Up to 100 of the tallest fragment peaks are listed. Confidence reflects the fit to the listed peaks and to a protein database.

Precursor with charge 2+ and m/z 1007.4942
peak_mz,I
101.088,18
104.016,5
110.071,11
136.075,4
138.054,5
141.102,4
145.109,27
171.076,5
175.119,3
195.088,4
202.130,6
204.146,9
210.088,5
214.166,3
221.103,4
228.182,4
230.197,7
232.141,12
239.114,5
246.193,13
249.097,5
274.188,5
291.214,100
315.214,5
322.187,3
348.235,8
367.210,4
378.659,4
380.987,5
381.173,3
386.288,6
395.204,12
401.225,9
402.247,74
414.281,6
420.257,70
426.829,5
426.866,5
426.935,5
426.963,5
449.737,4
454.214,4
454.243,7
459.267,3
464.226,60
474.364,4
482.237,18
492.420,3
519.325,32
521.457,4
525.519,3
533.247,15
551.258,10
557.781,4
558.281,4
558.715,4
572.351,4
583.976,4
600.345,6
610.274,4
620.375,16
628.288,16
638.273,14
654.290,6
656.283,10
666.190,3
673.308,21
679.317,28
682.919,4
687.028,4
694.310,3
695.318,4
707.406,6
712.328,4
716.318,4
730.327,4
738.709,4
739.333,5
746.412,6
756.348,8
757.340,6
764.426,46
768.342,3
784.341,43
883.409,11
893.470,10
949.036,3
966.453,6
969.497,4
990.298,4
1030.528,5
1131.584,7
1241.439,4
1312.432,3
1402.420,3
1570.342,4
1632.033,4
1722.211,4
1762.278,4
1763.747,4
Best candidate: [iTRAQ4plex]-SYSC[Propionamide]QVTHEGSTVEK[iTRAQ4plex]
Probability correct: 0.90
Modified residues: an iTRAQ 4-plex tag on the N-terminus, propionamide on C4 and an iTRAQ 4-plex tag on K15
Formula: C79[13C]6H136N22[15N]2O30S
Calculated mass: 2012.9717 Da
Precursor error: +1.1 ppm
Explained intensity: 65%
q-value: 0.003
Neutral mass: 2012.974 Da
Peak identities:
m/z 110.071: immonium H
m/z 136.075: immonium Y
m/z 145.109: whole tag
m/z 204.146: a1
m/z 221.103: internal-TH-H2O
m/z 232.141: b1
m/z 239.114: internal-TH
m/z 274.188: y1-NH3
m/z 291.214: y1
m/z 367.210: a2
m/z 395.204: b2
m/z 402.247: y2-H2O
m/z 420.257: y2
m/z 454.243: a3
m/z 464.226: b3-H2O
m/z 482.237: b3
m/z 519.325: y3
m/z 557.781: y9-NH3(2+)
m/z 558.281: y9-NH3(2+)+i
m/z 620.375: y4
m/z 628.288: a4
m/z 638.273: b4-H2O
m/z 654.290: b10(2+)
m/z 656.283: b4
m/z 707.406: y5
m/z 739.333: b12-H2O(2+)
m/z 746.412: y6-H2O
m/z 756.348: a5
m/z 764.426: y6
m/z 784.341: b5
m/z 883.409: b6
m/z 893.470: y7
m/z 966.453: b7-H2O
m/z 1030.528: y8
m/z 1131.584: y9

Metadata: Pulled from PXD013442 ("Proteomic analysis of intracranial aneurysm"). The sample was taken from Homo sapiens. Sample conditions: material: brain vessel tissue; groups in itraq mix: control and three intracranial aneurysm subgroups (pooled). Proteins were cut into peptides with trypsin. Spectra were recorded on LTQ Orbitrap using HCD fragmentation.